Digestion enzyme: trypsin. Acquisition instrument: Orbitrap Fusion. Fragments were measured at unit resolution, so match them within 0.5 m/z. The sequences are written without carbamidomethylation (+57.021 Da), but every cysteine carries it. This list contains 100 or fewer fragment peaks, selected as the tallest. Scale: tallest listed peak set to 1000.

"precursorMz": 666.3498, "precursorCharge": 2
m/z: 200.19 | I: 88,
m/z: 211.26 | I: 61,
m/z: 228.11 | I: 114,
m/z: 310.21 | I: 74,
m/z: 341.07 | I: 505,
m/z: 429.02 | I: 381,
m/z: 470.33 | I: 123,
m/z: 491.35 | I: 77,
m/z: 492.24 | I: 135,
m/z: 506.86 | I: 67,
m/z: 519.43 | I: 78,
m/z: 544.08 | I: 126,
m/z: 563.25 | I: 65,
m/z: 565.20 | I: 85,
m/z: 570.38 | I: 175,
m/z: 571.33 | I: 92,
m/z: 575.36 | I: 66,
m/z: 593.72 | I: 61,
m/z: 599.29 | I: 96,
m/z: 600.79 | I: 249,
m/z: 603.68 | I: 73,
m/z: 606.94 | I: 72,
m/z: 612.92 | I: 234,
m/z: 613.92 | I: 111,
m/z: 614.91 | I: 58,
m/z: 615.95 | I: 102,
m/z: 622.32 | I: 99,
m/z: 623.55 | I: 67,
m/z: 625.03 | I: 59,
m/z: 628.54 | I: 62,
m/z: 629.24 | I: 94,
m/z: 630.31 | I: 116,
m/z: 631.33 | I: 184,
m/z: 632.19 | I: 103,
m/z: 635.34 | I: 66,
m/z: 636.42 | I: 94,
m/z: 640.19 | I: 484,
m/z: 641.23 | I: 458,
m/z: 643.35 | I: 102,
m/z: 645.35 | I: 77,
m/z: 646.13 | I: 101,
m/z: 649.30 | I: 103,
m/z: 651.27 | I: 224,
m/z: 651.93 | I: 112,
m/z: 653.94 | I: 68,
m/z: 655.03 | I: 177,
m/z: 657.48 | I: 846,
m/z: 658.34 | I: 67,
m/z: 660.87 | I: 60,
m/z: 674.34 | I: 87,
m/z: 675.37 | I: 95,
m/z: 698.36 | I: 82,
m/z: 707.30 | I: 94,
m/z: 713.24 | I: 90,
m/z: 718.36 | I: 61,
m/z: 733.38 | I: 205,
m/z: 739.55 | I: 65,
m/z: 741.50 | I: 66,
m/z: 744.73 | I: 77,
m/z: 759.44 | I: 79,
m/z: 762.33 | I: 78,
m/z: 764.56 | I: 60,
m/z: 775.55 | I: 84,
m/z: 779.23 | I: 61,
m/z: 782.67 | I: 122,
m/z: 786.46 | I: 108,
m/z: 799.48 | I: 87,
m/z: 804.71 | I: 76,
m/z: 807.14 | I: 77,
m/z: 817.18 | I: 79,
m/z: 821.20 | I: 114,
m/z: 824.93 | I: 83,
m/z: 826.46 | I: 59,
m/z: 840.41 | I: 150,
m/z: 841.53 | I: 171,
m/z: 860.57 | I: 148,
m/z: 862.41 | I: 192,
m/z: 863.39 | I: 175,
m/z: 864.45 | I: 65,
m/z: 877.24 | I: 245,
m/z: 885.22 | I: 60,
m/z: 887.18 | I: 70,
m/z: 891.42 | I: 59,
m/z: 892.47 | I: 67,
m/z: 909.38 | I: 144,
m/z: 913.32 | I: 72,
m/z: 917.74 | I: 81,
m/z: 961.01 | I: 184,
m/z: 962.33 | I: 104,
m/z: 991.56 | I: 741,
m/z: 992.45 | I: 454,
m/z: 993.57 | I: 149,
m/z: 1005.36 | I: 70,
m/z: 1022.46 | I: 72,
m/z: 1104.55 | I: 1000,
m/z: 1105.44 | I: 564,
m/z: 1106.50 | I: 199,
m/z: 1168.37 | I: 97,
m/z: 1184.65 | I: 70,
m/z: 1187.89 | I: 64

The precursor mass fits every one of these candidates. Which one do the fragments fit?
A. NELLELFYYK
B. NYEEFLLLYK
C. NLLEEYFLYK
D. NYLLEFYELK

Option C.

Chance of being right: 0.99
Identified fragments: 200.19 a2, 228.11 b2, 310.21 y2, 341.07 b3, 470.33 b4, 570.38 y4, 599.29 b5, 657.48 precursor-18^2, 733.38 y5, 762.33 b6, 862.41 y6, 891.42 b7-18, 892.47 b7-17, 909.38 b7, 991.56 y7, 992.45 y7 isotope, 1022.46 b8, 1104.55 y8, 1105.44 y8 isotope